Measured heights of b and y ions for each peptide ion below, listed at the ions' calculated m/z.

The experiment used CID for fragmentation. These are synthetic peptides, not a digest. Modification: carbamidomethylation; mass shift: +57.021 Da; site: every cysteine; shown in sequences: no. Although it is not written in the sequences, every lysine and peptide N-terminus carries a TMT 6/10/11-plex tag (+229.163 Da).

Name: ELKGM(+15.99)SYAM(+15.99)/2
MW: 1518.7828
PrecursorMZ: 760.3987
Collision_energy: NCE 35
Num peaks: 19
237.090 1 y2
359.213 9 b1
400.154 1 y3
443.792 4 b4^2
472.297 5 b2
487.186 1 y4
517.309 7 b5^2
560.825 7 b6^2
642.357 33 b7^2
677.876 100 b8^2
691.243 3 y6
829.555 9 b3
886.576 2 b4
1033.612 4 b5
1048.500 4 y7
1120.644 2 b6
1161.585 6 y8
1283.707 3 b7
1354.744 2 b8

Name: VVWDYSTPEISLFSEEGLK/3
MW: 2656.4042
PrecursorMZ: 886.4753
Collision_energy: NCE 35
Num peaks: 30
329.239 7 b1
376.276 84 y1
428.307 4 b2
489.360 27 y2
519.787 7 y7^2
546.381 40 y3
576.329 4 y8^2
614.386 2 b3
619.845 4 y9^2
675.424 42 y4
676.387 27 y10^2
729.413 20 b4
740.908 9 y11^2
789.435 67 y12^2
804.466 27 y5
891.498 11 y6
892.477 20 b5
965.006 2 y15^2
979.509 18 b6
1022.520 4 y16^2
1038.567 36 y7
1080.556 100 b7
1151.651 27 y8
1238.683 16 y9
1306.652 27 b9
1351.767 7 y10
1419.736 11 b10
1577.862 4 y12
1619.852 13 b12
1765.942 2 y14

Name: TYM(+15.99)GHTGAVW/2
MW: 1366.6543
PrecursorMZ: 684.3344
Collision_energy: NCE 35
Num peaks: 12
304.166 2 y2
418.202 3 b5^2
468.726 5 b6^2
497.237 12 b7^2
519.229 8 y9^2
533.272 80 y5
582.289 100 b9^2
641.317 2 b3
670.331 1 y6
835.397 9 b5
936.445 2 b6
1064.503 2 b8

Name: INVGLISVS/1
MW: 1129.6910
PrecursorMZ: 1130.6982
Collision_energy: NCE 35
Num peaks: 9
343.254 3 b1
457.297 4 b2
556.366 5 b3
613.387 8 b4
726.471 22 b5
788.451 1 y8
839.555 31 b6
926.587 18 b7
1025.656 100 b8

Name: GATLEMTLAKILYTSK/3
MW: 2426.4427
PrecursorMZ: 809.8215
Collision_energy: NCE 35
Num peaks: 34
287.192 3 b1
358.229 5 b2
376.276 28 y1
459.276 7 b3
463.308 13 y2
477.297 1 y6^2
564.355 21 y3
572.361 9 b4
655.926 12 y7^2
691.445 12 y8^2
701.403 24 b5
727.419 43 y4
737.939 100 b10^2
747.987 29 y9^2
794.481 67 b11^2
798.510 6 y10^2
832.444 9 b6
840.503 37 y5
851.023 66 b12^2
864.031 14 y11^2
928.552 13 y12^2
932.555 29 b13^2
933.491 19 b7
953.587 26 y6
983.078 18 b14^2
985.094 9 y13^2
1026.594 4 b15^2
1035.618 15 y14^2
1046.575 8 b8
1071.136 3 y15^2
1117.612 11 b9
1310.845 4 y7
1381.882 3 y8
1701.038 1 b12

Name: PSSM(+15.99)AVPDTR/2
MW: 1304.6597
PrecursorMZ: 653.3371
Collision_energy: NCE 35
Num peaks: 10
276.167 100 y2
414.255 1 b2
488.246 6 y4
501.287 1 b3
587.315 3 y5
719.360 3 b5
818.428 18 b6
892.419 1 y8
1030.508 96 b8
1131.555 1 b9

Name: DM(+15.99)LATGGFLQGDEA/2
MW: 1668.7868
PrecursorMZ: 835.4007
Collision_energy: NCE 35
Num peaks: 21
334.124 2 y3
345.197 13 b1
391.146 15 y4
492.233 6 b2
519.205 45 y5
605.317 28 b3
632.289 45 y6
676.354 100 b4
777.401 69 b5
779.357 26 y7
891.444 24 b7
893.400 42 y9
994.448 68 y10
1038.513 81 b8
1065.485 16 y11
1151.597 75 b9
1178.569 6 y12
1279.655 66 b10
1325.604 6 y13
1336.677 6 b11
1451.704 9 b12

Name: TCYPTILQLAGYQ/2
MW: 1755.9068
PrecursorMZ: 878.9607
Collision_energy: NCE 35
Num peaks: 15
367.161 25 y3
438.198 25 y4
551.282 75 y5
654.312 75 b3
679.341 75 y6
751.365 50 b4
792.425 75 y7
852.412 25 b5
965.496 100 b6
1078.580 75 b7
1103.609 25 y10
1206.639 50 b8
1319.723 50 b9
1390.760 75 b10
1447.782 25 b11

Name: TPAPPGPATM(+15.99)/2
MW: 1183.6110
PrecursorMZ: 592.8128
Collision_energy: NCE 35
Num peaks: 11
267.101 7 y2
331.218 7 b1
428.271 4 b2
435.191 12 y4
492.212 2 y5
499.308 91 b3
686.318 100 y7
750.435 13 b6
854.408 8 y9
918.525 13 b8
1019.572 15 b9